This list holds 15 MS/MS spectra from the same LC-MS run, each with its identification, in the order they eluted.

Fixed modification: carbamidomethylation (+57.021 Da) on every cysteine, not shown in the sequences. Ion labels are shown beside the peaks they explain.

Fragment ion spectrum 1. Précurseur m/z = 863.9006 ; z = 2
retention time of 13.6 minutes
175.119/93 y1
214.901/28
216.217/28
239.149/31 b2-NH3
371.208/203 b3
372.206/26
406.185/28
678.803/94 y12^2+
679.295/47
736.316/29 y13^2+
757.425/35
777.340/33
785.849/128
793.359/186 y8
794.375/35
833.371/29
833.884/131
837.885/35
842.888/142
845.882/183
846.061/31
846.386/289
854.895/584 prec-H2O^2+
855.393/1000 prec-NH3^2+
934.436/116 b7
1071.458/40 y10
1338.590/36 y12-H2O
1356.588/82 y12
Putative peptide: VRDERYDGNASAMSR
How sure: high
Modified residues: none
Chemical formula: C68H111N25O26S
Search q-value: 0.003

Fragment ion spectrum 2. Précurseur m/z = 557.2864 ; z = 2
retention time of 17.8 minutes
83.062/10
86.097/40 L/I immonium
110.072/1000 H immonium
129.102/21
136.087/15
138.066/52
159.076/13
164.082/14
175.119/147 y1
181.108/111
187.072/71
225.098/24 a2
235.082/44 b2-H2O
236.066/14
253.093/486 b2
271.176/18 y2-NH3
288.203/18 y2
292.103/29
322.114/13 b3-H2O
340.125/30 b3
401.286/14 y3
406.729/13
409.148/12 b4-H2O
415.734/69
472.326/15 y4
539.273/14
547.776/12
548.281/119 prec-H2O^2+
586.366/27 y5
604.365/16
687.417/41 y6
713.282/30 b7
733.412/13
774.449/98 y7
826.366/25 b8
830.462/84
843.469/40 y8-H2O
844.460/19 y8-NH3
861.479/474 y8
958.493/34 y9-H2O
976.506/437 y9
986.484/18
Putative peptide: HDSSTNALIR
How sure: very high
Modified residues: none
Chemical formula: C45H76N16O17
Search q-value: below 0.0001

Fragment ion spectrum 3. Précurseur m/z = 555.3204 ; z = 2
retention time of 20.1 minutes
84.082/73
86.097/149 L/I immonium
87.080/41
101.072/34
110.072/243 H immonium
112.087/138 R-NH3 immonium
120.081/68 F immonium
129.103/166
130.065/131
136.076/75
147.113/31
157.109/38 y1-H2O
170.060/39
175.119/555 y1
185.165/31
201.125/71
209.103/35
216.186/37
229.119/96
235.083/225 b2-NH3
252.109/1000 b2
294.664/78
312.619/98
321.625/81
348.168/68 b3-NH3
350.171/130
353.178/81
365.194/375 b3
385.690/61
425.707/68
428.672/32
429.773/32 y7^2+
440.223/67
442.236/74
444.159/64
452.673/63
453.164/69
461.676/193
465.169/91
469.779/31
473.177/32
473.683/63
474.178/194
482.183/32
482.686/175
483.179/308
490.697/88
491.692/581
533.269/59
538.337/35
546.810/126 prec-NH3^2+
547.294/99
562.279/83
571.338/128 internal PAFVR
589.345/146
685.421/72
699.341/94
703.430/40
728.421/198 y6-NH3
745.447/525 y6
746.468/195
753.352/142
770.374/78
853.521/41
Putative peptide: NHIPAFVRR
How sure: high
Modified residues: none
Chemical formula: C50H80N18O11
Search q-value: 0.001

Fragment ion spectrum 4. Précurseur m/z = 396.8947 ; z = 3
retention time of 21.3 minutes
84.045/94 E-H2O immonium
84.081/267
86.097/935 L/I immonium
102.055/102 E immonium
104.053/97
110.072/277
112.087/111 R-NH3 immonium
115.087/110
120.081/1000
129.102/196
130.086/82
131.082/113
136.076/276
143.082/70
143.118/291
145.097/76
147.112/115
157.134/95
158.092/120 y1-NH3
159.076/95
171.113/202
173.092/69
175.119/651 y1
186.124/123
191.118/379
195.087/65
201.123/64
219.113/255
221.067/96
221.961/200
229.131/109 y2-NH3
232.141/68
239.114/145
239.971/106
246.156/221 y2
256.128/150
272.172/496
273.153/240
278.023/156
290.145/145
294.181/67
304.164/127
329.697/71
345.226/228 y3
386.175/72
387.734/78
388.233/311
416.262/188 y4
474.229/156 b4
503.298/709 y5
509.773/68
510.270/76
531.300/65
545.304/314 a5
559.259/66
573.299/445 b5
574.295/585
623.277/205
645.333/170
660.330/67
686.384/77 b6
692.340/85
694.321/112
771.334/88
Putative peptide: TSREVISAVAR
How sure: very high
Modified residues: none
Chemical formula: C49H89N17O17
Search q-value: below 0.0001

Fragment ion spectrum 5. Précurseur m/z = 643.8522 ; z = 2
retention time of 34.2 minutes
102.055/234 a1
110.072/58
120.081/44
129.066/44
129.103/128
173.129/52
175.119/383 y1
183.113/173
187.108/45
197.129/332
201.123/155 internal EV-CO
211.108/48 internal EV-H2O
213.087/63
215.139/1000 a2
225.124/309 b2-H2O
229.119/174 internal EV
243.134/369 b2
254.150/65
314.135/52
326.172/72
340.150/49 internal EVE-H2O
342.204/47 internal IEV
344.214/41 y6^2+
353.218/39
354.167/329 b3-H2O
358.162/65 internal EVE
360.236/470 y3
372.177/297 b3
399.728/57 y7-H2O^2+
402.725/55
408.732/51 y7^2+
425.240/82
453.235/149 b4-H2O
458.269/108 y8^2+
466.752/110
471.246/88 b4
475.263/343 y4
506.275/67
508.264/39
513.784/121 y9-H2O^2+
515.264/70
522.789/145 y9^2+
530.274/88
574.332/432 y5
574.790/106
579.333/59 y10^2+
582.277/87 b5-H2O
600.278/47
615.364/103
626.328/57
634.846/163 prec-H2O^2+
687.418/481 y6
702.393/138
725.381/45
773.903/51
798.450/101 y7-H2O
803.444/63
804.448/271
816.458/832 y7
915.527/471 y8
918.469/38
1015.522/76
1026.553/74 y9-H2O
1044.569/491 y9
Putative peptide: EIEVELVDGKR
How sure: very high
Modified residues: none
Chemical formula: C55H95N15O20
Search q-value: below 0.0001

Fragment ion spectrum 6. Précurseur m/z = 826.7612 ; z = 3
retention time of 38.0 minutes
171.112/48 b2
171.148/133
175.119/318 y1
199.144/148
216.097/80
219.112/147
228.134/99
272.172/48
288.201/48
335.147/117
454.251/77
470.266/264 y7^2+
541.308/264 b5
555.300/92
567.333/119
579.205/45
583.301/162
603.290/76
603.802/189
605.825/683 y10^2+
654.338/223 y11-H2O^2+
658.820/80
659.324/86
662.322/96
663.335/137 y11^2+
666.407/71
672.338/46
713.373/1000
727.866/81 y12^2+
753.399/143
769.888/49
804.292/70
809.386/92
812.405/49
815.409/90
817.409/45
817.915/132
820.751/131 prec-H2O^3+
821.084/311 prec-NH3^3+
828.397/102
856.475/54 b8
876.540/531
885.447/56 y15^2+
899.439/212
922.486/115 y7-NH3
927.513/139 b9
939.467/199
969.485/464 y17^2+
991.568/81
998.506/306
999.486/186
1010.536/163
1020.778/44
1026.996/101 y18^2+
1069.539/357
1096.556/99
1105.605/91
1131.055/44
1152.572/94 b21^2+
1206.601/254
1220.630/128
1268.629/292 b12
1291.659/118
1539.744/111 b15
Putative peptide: AVVRDPAFAPEDAAEPFRIHNR
How sure: very high
Modified residues: none
Chemical formula: C110H168N34O32
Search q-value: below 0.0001
Likely also present: FAVQHAVADPAWSPR, charge 2, m/z 826.42; its peaks: b2 219.112, y2 272.172, b5 583.301, y6 713.373, b7 753.399, y7 828.397, y8 899.439, b9 939.467, y9 998.506, y10 1069.539, y11 1206.601

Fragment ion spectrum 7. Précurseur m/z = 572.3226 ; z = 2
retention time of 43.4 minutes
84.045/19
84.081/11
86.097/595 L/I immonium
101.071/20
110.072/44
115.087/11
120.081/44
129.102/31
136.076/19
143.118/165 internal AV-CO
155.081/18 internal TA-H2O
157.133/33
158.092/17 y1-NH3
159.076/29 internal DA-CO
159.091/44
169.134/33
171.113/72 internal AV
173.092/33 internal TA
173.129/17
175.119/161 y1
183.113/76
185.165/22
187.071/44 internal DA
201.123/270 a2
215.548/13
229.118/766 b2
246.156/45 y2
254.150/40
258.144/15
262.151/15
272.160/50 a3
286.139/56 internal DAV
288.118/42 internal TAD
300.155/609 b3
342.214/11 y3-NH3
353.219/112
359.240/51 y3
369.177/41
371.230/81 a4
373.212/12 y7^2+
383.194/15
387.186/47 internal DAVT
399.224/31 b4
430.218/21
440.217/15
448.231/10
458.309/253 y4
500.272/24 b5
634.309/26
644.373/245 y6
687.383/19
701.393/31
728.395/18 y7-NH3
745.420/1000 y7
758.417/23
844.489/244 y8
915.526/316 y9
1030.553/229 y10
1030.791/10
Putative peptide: IDAVTADVLAR
How sure: very high
Modified residues: none
Chemical formula: C49H86N14O17
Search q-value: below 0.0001

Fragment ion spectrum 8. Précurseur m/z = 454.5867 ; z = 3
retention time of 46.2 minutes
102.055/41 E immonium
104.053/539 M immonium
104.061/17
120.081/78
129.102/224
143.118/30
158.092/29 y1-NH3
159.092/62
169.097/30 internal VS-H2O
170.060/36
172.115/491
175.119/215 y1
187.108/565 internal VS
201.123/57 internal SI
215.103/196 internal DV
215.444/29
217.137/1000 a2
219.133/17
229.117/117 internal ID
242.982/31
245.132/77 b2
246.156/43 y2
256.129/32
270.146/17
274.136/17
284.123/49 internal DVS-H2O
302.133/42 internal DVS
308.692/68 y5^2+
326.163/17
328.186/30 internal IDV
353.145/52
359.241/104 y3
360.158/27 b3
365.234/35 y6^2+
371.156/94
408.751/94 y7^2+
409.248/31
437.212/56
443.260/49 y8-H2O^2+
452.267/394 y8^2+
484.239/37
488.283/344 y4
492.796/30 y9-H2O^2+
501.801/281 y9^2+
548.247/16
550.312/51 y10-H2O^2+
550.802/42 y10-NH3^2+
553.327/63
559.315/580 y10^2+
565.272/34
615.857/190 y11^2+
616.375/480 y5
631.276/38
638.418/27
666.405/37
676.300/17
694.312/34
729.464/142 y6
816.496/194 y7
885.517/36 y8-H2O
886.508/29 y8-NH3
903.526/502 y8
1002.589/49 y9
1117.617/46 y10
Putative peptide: MIDVSSIKELAR
How sure: very high
Modified residues: none
Chemical formula: C58H104N16O19S
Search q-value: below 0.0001
Likely also present: WRPLLEQFDR, charge 3, m/z 453.91; its peaks: y3 437.212, b4 553.327, y4 565.272, b5 666.405, y5 694.312

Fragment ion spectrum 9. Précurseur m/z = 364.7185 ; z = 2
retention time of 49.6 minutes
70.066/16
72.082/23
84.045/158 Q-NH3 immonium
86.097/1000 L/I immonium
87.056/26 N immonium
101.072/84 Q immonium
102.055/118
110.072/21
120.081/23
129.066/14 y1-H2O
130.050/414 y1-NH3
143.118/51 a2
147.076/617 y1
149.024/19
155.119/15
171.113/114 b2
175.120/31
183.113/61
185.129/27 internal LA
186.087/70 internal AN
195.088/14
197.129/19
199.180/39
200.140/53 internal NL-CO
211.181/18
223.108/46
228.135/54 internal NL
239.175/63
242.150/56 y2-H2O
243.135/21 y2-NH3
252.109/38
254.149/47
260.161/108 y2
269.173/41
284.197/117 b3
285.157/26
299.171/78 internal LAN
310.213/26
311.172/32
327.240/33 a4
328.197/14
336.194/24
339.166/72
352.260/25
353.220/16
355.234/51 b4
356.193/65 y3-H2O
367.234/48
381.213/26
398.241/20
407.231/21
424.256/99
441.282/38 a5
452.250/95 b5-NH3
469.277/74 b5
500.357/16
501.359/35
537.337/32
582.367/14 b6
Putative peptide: LGLANLQ
How sure: high
Modified residues: none
Chemical formula: C32H57N9O10
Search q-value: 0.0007

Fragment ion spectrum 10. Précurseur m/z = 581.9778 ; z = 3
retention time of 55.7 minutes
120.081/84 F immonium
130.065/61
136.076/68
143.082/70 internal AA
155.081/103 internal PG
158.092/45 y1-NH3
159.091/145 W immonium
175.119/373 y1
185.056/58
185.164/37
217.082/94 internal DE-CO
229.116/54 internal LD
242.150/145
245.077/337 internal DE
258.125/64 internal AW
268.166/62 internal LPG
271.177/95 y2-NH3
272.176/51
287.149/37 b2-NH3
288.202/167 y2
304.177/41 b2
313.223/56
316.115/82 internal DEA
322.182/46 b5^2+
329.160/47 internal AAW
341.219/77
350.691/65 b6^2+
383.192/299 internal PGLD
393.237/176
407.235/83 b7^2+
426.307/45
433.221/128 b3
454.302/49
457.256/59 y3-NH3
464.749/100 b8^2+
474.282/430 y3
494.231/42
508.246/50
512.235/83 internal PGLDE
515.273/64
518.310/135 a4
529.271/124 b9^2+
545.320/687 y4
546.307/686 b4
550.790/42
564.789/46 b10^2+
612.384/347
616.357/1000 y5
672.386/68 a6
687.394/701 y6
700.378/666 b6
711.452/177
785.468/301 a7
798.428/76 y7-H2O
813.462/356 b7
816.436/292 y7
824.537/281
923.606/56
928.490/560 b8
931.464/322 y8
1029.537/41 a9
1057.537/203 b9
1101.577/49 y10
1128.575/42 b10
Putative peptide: FRELPGLDEAAAWLR
How sure: very high
Modified residues: none
Chemical formula: C80H122N22O22
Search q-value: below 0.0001
Likely also present: AGLVLVPINIR, charge 2, m/z 582.88; its peaks: b3 242.150, b4 341.219, b5 454.302, y5 612.384, y6 711.452, y7 824.537, y8 923.606

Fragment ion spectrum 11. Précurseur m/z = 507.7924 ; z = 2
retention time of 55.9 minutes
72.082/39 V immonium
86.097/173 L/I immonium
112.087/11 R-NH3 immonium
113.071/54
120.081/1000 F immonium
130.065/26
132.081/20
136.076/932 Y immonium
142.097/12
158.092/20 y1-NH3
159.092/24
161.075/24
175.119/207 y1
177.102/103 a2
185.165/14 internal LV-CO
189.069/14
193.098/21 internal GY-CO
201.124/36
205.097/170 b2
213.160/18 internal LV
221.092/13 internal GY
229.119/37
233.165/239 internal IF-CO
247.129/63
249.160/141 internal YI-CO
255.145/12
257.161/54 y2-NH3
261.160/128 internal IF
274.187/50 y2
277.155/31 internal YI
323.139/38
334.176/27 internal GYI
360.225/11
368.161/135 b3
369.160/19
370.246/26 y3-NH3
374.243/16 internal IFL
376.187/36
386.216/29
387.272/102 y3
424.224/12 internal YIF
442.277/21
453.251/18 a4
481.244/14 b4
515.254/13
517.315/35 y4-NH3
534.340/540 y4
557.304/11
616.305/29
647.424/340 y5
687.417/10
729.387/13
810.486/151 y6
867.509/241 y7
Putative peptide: FGYIFLVR
How sure: very high
Modified residues: none
Chemical formula: C52H75N11O10
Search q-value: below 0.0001

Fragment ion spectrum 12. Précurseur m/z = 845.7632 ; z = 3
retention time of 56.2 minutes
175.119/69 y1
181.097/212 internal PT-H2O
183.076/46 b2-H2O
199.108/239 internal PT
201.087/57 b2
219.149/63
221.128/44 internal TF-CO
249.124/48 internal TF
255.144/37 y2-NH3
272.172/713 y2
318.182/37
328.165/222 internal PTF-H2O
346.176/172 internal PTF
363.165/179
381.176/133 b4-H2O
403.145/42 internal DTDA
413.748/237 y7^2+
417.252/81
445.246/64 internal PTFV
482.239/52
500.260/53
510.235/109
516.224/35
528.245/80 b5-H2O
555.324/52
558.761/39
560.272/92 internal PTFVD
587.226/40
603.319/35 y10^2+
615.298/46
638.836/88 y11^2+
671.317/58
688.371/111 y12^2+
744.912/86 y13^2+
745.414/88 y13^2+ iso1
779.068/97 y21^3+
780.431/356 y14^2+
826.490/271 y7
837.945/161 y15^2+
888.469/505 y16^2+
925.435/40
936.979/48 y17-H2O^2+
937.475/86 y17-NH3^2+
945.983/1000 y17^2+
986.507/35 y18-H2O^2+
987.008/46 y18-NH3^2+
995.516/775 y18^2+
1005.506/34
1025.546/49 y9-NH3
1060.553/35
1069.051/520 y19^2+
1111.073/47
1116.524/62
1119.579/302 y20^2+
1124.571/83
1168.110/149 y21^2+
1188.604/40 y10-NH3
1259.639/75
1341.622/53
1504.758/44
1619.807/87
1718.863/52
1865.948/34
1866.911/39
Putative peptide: EAPTFVDTDALVAYTDGLRVEPR
How sure: very high
Modified residues: none
Chemical formula: C112H175N29O38
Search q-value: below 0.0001

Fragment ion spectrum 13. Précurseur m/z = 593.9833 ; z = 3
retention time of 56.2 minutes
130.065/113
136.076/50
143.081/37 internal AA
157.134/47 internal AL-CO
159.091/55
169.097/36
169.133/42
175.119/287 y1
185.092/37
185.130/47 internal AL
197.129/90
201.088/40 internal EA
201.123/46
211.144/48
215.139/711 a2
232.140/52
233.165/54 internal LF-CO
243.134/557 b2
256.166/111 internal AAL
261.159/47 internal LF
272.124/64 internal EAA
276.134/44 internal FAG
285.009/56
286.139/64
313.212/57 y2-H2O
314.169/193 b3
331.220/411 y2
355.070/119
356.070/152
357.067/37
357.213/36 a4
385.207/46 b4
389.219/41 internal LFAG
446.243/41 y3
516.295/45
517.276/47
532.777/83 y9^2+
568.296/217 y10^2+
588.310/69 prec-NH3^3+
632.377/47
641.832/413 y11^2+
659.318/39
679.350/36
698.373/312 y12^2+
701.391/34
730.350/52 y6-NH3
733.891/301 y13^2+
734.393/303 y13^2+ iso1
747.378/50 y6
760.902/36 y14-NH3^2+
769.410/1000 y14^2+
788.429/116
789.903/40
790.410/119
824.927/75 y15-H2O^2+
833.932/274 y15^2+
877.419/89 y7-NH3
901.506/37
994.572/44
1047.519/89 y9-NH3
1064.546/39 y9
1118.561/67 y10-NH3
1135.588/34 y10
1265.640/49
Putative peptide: LEAALFAGLFATEDRR
How sure: very high
Modified residues: none
Chemical formula: C80H126N22O24
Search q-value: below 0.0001

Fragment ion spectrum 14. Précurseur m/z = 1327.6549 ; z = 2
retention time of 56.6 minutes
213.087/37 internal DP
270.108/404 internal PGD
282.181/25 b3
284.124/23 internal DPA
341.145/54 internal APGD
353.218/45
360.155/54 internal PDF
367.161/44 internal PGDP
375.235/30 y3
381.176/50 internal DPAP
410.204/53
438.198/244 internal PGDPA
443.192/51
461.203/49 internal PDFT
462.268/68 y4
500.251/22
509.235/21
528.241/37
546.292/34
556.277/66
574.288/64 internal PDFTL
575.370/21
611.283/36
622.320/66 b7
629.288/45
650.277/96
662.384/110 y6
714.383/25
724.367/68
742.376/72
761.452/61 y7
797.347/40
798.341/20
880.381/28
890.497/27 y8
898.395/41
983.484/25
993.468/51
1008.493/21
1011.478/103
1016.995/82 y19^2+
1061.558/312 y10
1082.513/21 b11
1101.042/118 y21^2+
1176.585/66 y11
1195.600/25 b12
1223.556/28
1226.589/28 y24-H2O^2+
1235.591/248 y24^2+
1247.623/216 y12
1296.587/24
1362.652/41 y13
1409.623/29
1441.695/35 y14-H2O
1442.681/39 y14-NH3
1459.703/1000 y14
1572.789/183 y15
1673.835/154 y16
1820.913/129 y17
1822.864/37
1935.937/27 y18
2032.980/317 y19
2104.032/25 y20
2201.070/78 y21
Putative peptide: LAPGDPAPDFTLPDADGNEVSLSSLR
How sure: very high
Modified residues: none
Chemical formula: C115H180N30O42
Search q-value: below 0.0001

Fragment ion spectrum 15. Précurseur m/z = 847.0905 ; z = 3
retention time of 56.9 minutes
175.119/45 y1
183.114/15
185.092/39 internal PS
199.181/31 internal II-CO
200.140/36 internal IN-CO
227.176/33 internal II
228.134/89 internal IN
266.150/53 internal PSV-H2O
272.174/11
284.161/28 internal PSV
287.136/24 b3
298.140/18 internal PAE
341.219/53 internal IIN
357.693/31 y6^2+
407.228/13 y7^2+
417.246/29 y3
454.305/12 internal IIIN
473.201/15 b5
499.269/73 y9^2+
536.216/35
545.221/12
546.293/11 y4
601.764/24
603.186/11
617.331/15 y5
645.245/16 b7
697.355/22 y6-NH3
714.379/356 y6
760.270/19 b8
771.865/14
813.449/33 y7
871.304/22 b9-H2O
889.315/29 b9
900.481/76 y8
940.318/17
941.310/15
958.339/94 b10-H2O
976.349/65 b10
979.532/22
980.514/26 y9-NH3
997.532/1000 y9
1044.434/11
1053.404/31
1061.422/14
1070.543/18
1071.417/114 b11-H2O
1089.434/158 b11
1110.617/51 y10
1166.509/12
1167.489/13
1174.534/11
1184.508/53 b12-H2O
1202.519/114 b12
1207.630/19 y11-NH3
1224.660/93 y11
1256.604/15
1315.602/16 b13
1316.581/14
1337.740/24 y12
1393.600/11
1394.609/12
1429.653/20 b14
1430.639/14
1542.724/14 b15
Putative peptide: TGQGEGDDESIIINLPSVPAEIER
How sure: very high
Modified residues: none
Chemical formula: C107H175N29O42
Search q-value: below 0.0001

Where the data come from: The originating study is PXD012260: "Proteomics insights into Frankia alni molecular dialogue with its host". Origin (species): Frankia alni ACN14a. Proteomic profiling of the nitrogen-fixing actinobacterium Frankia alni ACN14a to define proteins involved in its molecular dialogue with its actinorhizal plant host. Recorded for this sample: strain: ACN14a. Protein digestion was performed with trypsin. Measured on Q Exactive.